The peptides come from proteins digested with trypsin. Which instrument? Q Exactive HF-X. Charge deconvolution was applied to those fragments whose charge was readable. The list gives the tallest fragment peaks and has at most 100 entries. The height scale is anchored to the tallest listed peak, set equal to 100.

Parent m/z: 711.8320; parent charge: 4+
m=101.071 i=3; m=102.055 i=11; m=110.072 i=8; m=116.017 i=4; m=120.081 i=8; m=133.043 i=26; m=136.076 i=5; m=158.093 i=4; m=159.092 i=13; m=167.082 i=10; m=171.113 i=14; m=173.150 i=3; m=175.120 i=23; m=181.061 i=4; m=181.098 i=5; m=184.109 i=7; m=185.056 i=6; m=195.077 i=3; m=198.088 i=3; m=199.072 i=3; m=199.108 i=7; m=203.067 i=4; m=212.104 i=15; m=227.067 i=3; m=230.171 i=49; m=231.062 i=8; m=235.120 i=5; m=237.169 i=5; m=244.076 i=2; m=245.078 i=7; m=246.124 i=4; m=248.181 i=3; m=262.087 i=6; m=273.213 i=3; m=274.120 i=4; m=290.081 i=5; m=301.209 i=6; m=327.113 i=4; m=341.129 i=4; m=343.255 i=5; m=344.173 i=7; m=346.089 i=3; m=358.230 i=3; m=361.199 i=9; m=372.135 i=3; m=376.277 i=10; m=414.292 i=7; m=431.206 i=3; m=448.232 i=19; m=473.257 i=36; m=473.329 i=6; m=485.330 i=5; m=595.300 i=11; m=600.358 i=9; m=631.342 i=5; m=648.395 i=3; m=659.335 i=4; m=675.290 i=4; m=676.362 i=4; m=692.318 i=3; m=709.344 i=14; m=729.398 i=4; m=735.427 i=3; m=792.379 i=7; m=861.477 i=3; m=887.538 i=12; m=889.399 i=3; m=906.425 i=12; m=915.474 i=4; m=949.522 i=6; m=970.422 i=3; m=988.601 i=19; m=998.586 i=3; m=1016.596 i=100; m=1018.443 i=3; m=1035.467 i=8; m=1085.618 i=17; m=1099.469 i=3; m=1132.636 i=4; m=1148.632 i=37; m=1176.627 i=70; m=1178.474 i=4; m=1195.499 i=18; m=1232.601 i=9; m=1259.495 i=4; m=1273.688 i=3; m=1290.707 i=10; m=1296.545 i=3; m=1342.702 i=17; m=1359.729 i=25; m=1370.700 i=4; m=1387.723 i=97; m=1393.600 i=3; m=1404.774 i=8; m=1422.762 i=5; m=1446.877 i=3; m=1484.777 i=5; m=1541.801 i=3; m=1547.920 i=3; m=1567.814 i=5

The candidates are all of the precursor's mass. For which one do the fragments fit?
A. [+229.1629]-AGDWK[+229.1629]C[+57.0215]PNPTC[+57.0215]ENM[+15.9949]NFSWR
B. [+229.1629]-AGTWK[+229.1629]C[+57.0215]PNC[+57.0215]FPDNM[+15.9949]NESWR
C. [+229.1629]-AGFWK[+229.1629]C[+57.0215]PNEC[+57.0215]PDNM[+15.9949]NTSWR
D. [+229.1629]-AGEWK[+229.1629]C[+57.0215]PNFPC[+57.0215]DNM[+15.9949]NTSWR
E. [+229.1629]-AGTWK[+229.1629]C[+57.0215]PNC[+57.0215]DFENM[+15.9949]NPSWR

[+229.1629]-AGDWK[+229.1629]C[+57.0215]PNPTC[+57.0215]ENM[+15.9949]NFSWR, choice A. The matched b and y ions number 17 for A, 5 for B, 5 for C, 5 for D and 6 for E.

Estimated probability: 0.99
Explained peaks: Imm-E (102.06); Imm-F (120.08); Imm-C(cam) (133.04); y1-NH3 (158.09); Imm-W (159.09); internal-PT-CO (171.11); y1 (175.12); internal-PT-H2O (181.10); internal-PN-CO (184.11); internal-PT (199.11); internal-PN (212.10); tag ion (230.17); internal-TC[+57.0215]-H2O (244.08); internal-SW-CO (246.12); internal-TC[+57.0215] (262.09); a1 (273.21); internal-SW (274.12); internal-C[+57.0215]E (290.08); b1 (301.21); y2-NH3 (344.17); b2 (358.23); y2 (361.20); internal-C[+57.0215]PN (372.14); y3-NH3 (431.21); y3 (448.23); b3 (473.26); y4 (595.30); a4 (631.34); b4 (659.34); y5-NH3 (692.32); y5 (709.34); internal-K[+229.1629]C[+57.0215]PN (729.40); y6-CH4SO (792.38); y7-CH4SO (906.43); y7 (970.42); a5 (988.60); b5-H2O (998.59); b5 (1016.60); y8-CH4SO (1035.47); y8 (1099.47); a6 (1148.63); b6 (1176.63); y9-CH4SO (1195.50); y9 (1259.50); b7 (1273.69); y10-CH4SO (1296.55); a8 (1359.73); b8-NH3 (1370.70); b8 (1387.72); y11-CH4SO (1393.60); b9 (1484.78); b10-H2O (1567.81)